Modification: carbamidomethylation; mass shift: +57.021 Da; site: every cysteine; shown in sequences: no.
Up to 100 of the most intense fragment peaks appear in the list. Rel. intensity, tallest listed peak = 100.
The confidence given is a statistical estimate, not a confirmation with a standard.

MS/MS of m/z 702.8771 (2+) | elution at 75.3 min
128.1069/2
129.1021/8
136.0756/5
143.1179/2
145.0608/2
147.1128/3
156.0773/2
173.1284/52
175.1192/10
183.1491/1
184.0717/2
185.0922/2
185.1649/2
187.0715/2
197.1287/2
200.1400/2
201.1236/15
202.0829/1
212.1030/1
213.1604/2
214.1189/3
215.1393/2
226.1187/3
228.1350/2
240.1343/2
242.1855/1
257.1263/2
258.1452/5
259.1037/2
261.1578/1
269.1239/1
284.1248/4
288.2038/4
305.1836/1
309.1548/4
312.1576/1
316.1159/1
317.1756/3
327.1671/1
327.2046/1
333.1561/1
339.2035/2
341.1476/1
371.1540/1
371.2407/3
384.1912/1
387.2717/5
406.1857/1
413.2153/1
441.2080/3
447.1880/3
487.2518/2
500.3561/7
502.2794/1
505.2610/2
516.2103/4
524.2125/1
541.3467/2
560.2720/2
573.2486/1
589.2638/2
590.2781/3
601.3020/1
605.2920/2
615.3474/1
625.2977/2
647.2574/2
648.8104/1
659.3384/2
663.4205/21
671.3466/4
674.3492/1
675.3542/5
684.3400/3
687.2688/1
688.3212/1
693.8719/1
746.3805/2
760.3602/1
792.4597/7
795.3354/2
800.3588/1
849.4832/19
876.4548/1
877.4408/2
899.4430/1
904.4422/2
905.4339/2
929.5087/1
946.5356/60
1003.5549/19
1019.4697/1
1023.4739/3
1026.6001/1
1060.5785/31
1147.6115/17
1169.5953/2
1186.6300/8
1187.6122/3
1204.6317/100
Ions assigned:
| m/z | ion |
|---|---|
| 175.1192 | y(1) +R |
| 288.2038 | y(2) +L |
| 387.2717 | y(3) +V |
| 500.3561 | y(4) +L |
| 663.4205 | y(5) +Y |
| 792.4597 | y(6) +E |
| 849.4832 | y(7) +G |
| 946.5356 | y(8) +P |
| 1003.5549 | y(9) +G |
| 502.2794 | y(9)^2+ |
| 1060.5785 | y(10) +G |
| 1147.6115 | y(11) +S |
| 1204.6317 | y(12) +G |
| 201.1236 | b(2) +TV |
| 258.1452 | b(3) +G |
| 929.5087 | y(8)-NH3 |
| 1186.6300 | y(12)-H2O |
| 1187.6122 | y(12)-NH3 |
| 240.1343 | b(3)-H2O |
| 327.1671 | b(4)-H2O |
| 384.1912 | b(5)-H2O |
| 441.2080 | b(6)-H2O |
| 173.1284 | a(2) |
| 693.8719 | p-H2O^2+ |
| 145.0608 | GS internal |
| 184.0717 | GSG-H2O internal |
| 185.1649 | LV-CO internal |
| 187.0715 | GE internal |
| 202.0829 | GSG internal |
| 212.1030 | GGP internal |
| 213.1604 | LV internal |
| 259.1037 | GSGG internal |
| 269.1239 | GGPG internal |
| 284.1248 | PGE internal |
| 341.1476 | GPGE internal |
| 447.1880 | PGEY internal |
| 560.2720 | PGEYL internal |
| 659.3384 | PGEYLV internal |
| 136.0756 | Y immonium |
Best candidate: TVGSGGPGEYLVLR
How sure: almost certain
Modifications: none; Monoisotopic mass: 1403.7409 Da; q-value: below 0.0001; Measured neutral mass: 1403.740 Da; Order taken from the database: T1-V2

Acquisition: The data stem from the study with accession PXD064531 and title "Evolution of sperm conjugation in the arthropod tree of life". Sample conditions: organism: Cuerna striata; material: spermatostyles (pooled from several males); extract: SDS-PAGE gel slice, in-gel tryptic digest; fraction: gel slice 3. Protease: trypsin. The spectra were recorded on Orbitrap Fusion Lumos.